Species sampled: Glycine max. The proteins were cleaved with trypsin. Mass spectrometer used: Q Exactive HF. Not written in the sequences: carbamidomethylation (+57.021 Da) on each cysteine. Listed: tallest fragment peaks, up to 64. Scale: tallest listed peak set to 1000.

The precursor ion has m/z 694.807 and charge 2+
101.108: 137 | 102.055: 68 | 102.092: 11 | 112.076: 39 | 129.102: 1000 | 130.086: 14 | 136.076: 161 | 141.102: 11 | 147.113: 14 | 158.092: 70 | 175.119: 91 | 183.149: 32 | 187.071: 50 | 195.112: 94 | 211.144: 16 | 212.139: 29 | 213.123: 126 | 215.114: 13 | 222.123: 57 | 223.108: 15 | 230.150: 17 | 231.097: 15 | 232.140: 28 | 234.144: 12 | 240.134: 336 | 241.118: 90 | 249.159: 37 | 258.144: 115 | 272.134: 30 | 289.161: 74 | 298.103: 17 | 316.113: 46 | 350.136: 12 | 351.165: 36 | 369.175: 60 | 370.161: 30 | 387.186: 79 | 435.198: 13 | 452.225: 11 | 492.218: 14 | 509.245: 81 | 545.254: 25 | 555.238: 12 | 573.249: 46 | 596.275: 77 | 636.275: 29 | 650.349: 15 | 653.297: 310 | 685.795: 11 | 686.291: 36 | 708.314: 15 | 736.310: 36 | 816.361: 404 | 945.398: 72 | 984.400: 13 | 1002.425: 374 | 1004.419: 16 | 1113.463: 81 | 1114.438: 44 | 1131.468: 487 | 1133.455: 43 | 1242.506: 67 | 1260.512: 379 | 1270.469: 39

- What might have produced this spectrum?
  * KEEGEYGSGYGGR | 99%

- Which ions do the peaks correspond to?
  y_1+ (175.12), y_2+ (232.14), y_3+ (289.16), y_4+ (452.23), y_5+ (509.25), y_6+ (596.28), y_7+ (653.30), y_8+ (816.36), y_9+ (945.40), y_10+ (1002.43), y_11+ (1131.47), y_12+ (1260.51), b_2+ (258.14), b_3+ (387.19), b_5+ (573.25), b_6+ (736.31), y_1-NH3+ (158.09), y_2-NH3+ (215.11), y_3-NH3+ (272.13), y_4-NH3+ (435.20), y_5-NH3+ (492.22), y_7-NH3+ (636.28), y_11-H2O+ (1113.46), y_11-NH3+ (1114.44), y_12-H2O+ (1242.51), b_2-H2O+ (240.13), b_2-NH3+ (241.12), b_3-H2O+ (369.18), b_3-NH3+ (370.16), b_5-H2O+ (555.24), a_1+ (101.11), a_2+ (230.15), a_5+ (545.25), a_6+ (708.31), p-H2O++ (685.80), p-NH3++ (686.29), internal-EG (187.07), internal-EEG-H2O (298.10), internal-EEG (316.11), internal-GEY (350.14), Imm-E (102.06), Imm-Y (136.08)

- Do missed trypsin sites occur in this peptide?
  Number missed: 1, directly after K1.

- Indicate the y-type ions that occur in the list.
  y1, y2, y3, y4, y5, y6, y7, y8, y9, y10, y11 and y12.

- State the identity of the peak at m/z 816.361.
  m/z 816.361 is due to y_8+, that is, the last 8 residues (YGSGYGGR), charge 1+.

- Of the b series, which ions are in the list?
  b2, b3, b5 and b6.